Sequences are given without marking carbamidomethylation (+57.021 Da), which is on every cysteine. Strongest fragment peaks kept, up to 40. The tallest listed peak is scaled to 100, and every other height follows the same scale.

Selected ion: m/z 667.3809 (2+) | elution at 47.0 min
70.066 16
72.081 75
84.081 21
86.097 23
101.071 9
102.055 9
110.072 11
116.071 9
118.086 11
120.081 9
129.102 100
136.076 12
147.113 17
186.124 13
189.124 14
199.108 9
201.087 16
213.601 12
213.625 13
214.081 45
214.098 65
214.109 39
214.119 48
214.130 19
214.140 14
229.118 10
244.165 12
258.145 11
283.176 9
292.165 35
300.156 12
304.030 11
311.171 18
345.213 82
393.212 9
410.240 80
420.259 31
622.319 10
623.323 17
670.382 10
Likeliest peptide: KYKPFPLDPTK
Confidence in the match: very strong, 98%
PTMs: none; Formula: C65H100N14O16; Mass error: +2.3 ppm; Cleavages seen: 5 of 10; Measured neutral mass: 1332.747 Da; Residues the ladder does not order: K1-Y2, P4-F5, P6-D8, P9-T10
Explained peaks: 147.113 (y1), 345.213 (y3), 670.382 (y6), 292.165 (b2), 420.259 (b3), 129.102 (y1-H2O), 70.066 (P immonium), 84.081 (K-NH3 immonium), 86.097 (L/I immonium), 120.081 (F immonium), 136.076 (Y immonium)

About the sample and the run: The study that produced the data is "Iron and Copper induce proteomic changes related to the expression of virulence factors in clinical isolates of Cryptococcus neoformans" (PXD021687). Organism of origin: Cryptococcus neoformans VNI. Recorded for this sample: strain: clinical isolate 2807 (VNI); material: cytoplasmic protein extract of yeast cells; medium: minimal medium. Digestion was done with trypsin. Measurements were performed with Q Exactive HF as the instrument.